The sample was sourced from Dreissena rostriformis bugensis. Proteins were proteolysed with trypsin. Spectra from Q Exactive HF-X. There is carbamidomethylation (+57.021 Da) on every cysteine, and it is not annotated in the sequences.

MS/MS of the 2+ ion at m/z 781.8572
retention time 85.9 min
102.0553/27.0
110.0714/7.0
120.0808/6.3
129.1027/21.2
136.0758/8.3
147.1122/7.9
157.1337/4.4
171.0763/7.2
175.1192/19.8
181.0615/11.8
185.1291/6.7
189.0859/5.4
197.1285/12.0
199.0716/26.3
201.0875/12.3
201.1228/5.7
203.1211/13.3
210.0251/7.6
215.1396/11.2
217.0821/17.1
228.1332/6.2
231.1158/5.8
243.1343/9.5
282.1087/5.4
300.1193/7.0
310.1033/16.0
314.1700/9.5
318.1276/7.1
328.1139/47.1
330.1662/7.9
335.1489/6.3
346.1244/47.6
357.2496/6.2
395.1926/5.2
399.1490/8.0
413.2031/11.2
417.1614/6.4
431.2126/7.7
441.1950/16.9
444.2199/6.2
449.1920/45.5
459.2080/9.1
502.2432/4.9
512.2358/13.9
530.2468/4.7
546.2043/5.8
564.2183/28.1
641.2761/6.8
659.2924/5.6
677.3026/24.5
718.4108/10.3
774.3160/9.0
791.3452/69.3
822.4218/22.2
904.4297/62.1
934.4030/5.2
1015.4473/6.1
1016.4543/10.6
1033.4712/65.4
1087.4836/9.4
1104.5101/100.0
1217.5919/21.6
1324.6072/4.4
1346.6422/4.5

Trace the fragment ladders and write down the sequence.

A precursor at m/z 781.8572 with charge 2+ means a neutral mass of 1561.700 Da.

The y ions, taken from the C-terminus, build up from water plus a proton (19.018):
y1 175.1192: +156.1014 = R
y2 335.1489: +160.0297 = C(+57.02)
y3 449.1920: +114.0431 = N
y4 564.2183: +115.0263 = D
y5 677.3026: +113.0843 = L/I
y6 791.3452: +114.0426 = N
y7 904.4297: +113.0845 = L/I
y8 1033.4712: +129.0415 = E
y9 1104.5101: +71.0389 = A
y10 1217.5919: +113.0818 = L/I
y11 1346.6422: +129.0503 = E
Final y -> MH+: 216.06 = perhaps D + T, or E + S (order unknown)

b-ion series, N-terminus onward, starting at 1.007 (a proton):
b2 217.0821: +216.0748 = perhaps D + T, or E + S (order unknown)
b3 346.1244: +129.0423 = E
b4 459.2080: +113.0836 = L/I
b5 530.2468: +71.0388 = A
b6 659.2924: +129.0456 = E

Sequence with mass gaps: [gap 216.0748]ELAELNLDNCR. L is written for L/I.

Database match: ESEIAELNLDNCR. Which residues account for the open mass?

- ES: calculated 216.075, observed 216.0748
Total: 1561.704 Da calculated, 1561.700 Da from the precursor.

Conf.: near certain, 99%
Labelled peaks: y9 = 1104.5101 | y6 = 791.3452 | y8 = 1033.4712 | y7 = 904.4297 | b3 = 346.1244 | b3-H2O = 328.1139 | y3 = 449.1920 | y4 = 564.2183 | a1 = 102.0553 | b2-H2O = 199.0716 | y5 = 677.3026 | y10 = 1217.5919 | y1 = 175.1192 | b2 = 217.0821 | b4-H2O = 441.1950 | b5-H2O = 512.2358 | int(AE) = 201.0875 | int(EI-CO) = 215.1396 | y8-NH3 = 1016.4543 | int(EI) = 243.1343 | int(EIA) = 314.1700 | y9-NH3 = 1087.4836 | b4 = 459.2080 | y6-NH3 = 774.3160 | int(SEI) = 330.1662 | a4 = 431.2126 | a3 = 318.1276 | b6-H2O = 641.2761 | int(IA) = 185.1291 | y2 = 335.1489 | int(LN) = 228.1332 | y4-H2O = 546.2043 | b6 = 659.2924 | a2 = 189.0859 | b5 = 530.2468 | y11 = 1346.6422 | int(IA-CO) = 157.1337